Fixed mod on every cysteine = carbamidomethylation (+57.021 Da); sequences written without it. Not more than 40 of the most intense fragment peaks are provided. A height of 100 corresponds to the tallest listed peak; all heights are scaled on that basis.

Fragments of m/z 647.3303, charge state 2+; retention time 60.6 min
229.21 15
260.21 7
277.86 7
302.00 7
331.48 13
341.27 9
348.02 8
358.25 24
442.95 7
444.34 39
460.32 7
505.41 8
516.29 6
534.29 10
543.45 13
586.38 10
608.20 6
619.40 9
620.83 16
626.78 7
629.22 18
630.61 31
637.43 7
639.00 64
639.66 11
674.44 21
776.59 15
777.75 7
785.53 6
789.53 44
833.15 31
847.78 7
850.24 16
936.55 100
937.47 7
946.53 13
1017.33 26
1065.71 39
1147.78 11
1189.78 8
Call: NNEFDMVLALK
Confidence: firm, 99%
Other contenders: none close
Chemical formula: C57H92N14O18S; Precursor error: +2.0 ppm
Labelled peaks:
  229.21 b2
  260.21 y2
  331.48 y3
  341.27 b3-17
  358.25 b3
  444.34 y4
  505.41 b4
  543.45 y5
  674.44 y6
  789.53 y7
  936.55 y8
  937.47 y8 iso1
  946.53 b8-17
  1065.71 y9

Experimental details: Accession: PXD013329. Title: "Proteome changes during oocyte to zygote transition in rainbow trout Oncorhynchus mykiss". The biological material was derived from Oncorhynchus mykiss. Eggs bead-pulverized in 1% SDS; 100 µg protein run briefly into SDS-PAGE, lanes cut, reduced, alkylated, trypsin in-gel digested; nanoLC C18 60 min gradient, Orbitrap top-4 data-dependent acquisition. Sample conditions: material: egg; extract: 1% SDS lysate, in-gel trypsin digest. Digestion protease: trypsin. Tandem mass spectra were obtained on LTQ Orbitrap Elite by means of CID fragmentation. Fragment m/z values are accurate only to about 0.5.